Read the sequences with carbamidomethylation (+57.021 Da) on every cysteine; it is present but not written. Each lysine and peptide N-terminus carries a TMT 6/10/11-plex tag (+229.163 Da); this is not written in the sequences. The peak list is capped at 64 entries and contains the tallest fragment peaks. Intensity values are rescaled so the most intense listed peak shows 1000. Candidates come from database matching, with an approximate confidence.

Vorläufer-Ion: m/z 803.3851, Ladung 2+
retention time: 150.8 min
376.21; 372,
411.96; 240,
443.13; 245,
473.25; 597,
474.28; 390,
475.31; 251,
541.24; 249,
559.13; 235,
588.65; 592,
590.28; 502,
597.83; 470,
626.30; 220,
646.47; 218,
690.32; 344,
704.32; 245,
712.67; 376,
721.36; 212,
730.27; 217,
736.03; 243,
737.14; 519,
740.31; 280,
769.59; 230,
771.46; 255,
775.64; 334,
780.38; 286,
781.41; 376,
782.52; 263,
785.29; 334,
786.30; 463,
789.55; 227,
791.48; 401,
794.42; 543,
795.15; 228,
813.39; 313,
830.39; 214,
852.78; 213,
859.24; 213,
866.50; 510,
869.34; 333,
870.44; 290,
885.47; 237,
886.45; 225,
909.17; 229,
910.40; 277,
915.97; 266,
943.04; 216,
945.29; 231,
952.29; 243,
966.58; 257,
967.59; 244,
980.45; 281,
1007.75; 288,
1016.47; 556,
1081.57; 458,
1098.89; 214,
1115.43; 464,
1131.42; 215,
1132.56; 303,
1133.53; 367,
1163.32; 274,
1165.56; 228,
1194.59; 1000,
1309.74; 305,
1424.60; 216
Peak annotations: 626.30 y5; 740.31 y6 +N; 869.34 y7 +E; 1016.47 y8 +F; 590.28 b3 +NVF; 866.50 b5 +FE; 980.45 b6 +N; 1081.57 b7 +T; 1194.59 b8 +I; 1309.74 b9 +D; 1424.60 b10 +D; 794.42 prec-H2O^2
Peptide call: NVFFENTIDDY
Certainty: 99%
Calculated mass: 1604.7561 Da; Matched intensity: 25%; Species: Homo sapiens; Measured neutral mass: 1604.756 Da; Residues the ladder does not order: N1-F3

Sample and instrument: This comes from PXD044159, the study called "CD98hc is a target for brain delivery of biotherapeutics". The analysed material came from Homo sapiens. Protein cleavage by trypsin. Instrument and fragmentation method: Orbitrap Fusion, CID. Fragment tolerance: 0.5 m/z.